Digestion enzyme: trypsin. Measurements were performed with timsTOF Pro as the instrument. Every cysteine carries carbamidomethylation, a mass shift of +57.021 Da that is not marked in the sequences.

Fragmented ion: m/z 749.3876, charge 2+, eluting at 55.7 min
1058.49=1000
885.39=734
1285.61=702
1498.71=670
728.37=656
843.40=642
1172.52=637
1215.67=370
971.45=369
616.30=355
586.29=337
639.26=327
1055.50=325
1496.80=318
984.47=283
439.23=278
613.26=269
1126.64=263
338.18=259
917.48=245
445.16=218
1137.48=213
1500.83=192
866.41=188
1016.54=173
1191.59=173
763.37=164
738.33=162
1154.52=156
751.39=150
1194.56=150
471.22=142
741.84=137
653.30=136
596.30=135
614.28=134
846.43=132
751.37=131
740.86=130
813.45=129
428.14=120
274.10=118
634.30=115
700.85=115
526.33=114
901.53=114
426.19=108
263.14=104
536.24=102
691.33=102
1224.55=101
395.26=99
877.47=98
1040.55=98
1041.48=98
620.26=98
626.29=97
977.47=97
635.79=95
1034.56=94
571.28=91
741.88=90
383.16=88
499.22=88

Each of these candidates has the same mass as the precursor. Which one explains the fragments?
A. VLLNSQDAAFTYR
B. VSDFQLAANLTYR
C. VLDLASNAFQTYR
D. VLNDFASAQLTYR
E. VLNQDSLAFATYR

Choice A, VLLNSQDAAFTYR.

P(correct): 99%
Fragment matches: 338.18 is y2+ | 439.23 is y3+ | 586.29 is y4+ | 634.30 is y11-H2O++ | 691.33 is y12-NH3++ | 728.37 is y6+ | 740.86 is p-NH3++ | 843.40 is y7+ | 971.45 is y8+ | 1058.49 is y9+ | 1154.52 is y10-H2O+ | 1172.52 is y10+ | 1285.61 is y11+